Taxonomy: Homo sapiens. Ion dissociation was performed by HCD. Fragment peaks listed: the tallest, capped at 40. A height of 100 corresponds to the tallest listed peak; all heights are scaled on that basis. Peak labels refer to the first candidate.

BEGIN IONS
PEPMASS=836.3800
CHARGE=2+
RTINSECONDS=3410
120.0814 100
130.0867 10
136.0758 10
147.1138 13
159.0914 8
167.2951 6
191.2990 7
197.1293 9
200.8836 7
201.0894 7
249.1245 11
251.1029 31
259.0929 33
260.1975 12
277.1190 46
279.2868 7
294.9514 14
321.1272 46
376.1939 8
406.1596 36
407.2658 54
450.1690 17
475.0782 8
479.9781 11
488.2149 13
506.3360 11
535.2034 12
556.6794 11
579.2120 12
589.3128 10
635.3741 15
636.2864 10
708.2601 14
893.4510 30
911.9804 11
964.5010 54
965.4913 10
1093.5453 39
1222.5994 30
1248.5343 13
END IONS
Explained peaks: {"imm F": 120.0814, "y1-NH3": 130.0867, "y1": 147.1138, "internal EA": 201.0894, "internal FE-CO": 249.1245, "internal EE": 259.0929, "y2": 260.1975, "internal FE": 277.1190, "b2": 321.1272, "internal FEE": 406.1596, "y3": 407.2658, "b3": 450.1690, "y4": 506.3360, "internal FEEE": 535.2034, "b4": 579.2120, "y5": 635.3741, "b5": 708.2601, "y7": 893.4510, "y8": 964.5010, "y9": 1093.5453, "y10": 1222.5994}
Peptide: (+42.01)-MFEEEAEEEVFLK - secure
Mods: acetylation on the N-terminus; Chemical formula: C75H110N14O27S; Theoretical neutral mass: 1670.7386 Da; Mass error: +4.1 ppm; Bond coverage: 10 of 12; Protein match: TIR domain-containing adapter molecule 2 (TICAM2, Q86XR7); Organism: Homo sapiens; Order taken from the database: M1-F2